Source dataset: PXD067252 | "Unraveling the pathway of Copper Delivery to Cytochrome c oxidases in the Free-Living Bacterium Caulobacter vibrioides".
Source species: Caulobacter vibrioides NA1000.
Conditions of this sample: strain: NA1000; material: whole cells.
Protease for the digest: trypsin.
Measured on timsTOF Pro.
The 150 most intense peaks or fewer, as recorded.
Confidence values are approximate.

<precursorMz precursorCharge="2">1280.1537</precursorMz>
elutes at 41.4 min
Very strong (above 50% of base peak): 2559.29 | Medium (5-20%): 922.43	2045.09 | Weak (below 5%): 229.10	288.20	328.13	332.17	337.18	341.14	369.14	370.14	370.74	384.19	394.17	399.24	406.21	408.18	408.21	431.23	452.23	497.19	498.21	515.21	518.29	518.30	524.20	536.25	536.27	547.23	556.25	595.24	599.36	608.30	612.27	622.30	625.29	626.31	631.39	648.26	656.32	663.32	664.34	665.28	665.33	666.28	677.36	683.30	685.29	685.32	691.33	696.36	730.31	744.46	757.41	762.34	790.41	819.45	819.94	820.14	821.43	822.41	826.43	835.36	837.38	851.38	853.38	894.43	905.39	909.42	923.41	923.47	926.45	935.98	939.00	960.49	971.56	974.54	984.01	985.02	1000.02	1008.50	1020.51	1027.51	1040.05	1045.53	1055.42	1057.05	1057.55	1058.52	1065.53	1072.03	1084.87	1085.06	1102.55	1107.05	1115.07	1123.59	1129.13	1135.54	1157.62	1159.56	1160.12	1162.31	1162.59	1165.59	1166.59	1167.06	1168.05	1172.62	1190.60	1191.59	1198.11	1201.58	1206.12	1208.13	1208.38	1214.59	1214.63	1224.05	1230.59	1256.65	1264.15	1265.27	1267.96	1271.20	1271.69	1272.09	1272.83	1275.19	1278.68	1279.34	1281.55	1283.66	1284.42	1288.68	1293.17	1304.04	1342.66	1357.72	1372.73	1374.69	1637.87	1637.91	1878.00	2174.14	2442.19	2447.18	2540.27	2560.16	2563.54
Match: QDAAEPAPAAPPAPTAEETLLTEIR (confidence 0.60); alternatively something else (confidence 0.40)
Precursor neutral mass: 2558.293 Da
Matched peaks:
288.20,y2
369.14,b4-NH3
399.24,y3-H2O
497.19,b5-H2O
515.21,b5
518.29,y4
595.24,b6-NH3
612.27,b6
683.30,b7
744.46,y6
762.34,b8-H2O
819.45,y15^2
851.38,b9
894.43,a10
905.39,b10-NH3
922.43,b10
939.00,y18^2
974.54,y8
1372.73,y12
1637.87,y15
2045.09,y20
2174.14,y21
2559.29,precursor